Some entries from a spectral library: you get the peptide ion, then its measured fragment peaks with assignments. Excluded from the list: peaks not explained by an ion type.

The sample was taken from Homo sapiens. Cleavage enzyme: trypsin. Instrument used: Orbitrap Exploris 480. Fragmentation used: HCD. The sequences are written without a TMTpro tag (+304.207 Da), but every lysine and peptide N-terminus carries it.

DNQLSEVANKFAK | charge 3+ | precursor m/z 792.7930
1286.810 <18> y6
1161.605 <20> b8
1090.571 <37> b7
991.502 <61> b6
973.491 <14> b6-H2O
963.508 <16> a6
862.459 <27> b5
775.426 <48> b4
747.430 <19> a4
669.426 <49> y3
662.343 <83> b3
634.347 <31> a3
534.284 <34> b2
522.357 <58> y2
451.320 <89> y1
420.242 <65> b1
305.215 <100> intact tag
120.081 <26> immonium F
How sure: very strong, 99%

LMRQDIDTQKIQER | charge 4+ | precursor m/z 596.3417
931.499 <10> b5-NH3
839.459 <8> y11^2+
688.414 <13> b3-NH3
613.353 <8> b10^3+
603.860 <18> y7^2+
588.822 <28> b7^2+
549.340 <16> b2
545.303 <15> y4
474.767 <28> b5^2+
432.220 <12> y3
418.299 <31> b1
390.304 <8> a1
353.224 <9> b3^2+
305.215 <34> intact tag
304.162 <8> y2
175.119 <100> y1
158.093 <17> y1-NH3
157.109 <7> y1-H2O
112.087 <22> immonium R-NH3
How sure: very strong, 99%

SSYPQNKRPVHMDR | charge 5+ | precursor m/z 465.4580
754.361 <5> y6
642.342 <4> b3
624.331 <2> b3-H2O
614.348 <4> a3
561.312 <9> y11^3+
558.246 <3> y4
528.962 <5> y10^3+
479.279 <32> b2
461.268 <10> b2-H2O
451.283 <9> a2
421.187 <5> y3
392.246 <14> b1
364.252 <2> a1
305.214 <8> intact tag
290.146 <2> y2
279.626 <2> y4^2+
226.119 <3> PQ internal
198.124 <2> PQ-CO internal
175.119 <35> y1
158.093 <5> y1-NH3
157.109 <2> y1-H2O
136.076 <100> immonium Y
112.087 <5> immonium R-NH3
110.071 <32> immonium H
How sure: very strong, 99%

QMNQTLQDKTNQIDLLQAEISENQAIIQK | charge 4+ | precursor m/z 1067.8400
1311.221 <19> b17^2+
1263.632 <13> b8
1247.197 <10> b16^2+
1190.650 <36> b15^2+
1148.604 <12> b7
1134.098 <63> b14^2+
1125.586 <18> b14-NH3^2+
1076.586 <16> b13^2+
1020.043 <33> b12^2+
956.014 <18> b11^2+
907.464 <29> b5
898.996 <21> b10^2+
876.584 <19> y5
848.475 <20> b9^2+
839.961 <10> b9-NH3^2+
806.415 <17> b4
805.545 <44> y4
692.463 <100> y3
678.354 <13> b3
579.378 <86> y2
564.315 <13> b2
562.351 <24> y2-NH3
451.321 <98> y1
433.273 <24> b1
426.270 <10> LLQA internal
331.124 <10> SEN internal
329.145 <15> QAE internal
314.146 <16> NQA internal
305.215 <13> intact tag
243.109 <23> NQ internal
242.150 <11> LQ internal
217.082 <15> SE internal
200.103 <15> QA internal
172.109 <11> QA-CO internal
How sure: very strong, 99%

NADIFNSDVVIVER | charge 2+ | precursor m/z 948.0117
1290.709 <58> y11
1181.578 <21> b8
1177.621 <21> y10
916.510 <12> y8
865.475 <21> b5
718.404 <28> b4
714.451 <89> y6
690.411 <10> a4
605.320 <64> b3
516.314 <17> y4
490.295 <10> b2
419.257 <30> b1
305.214 <63> intact tag
304.162 <10> y2
175.119 <100> y1
158.093 <15> y1-NH3
120.081 <40> immonium F
How sure: very strong, 99%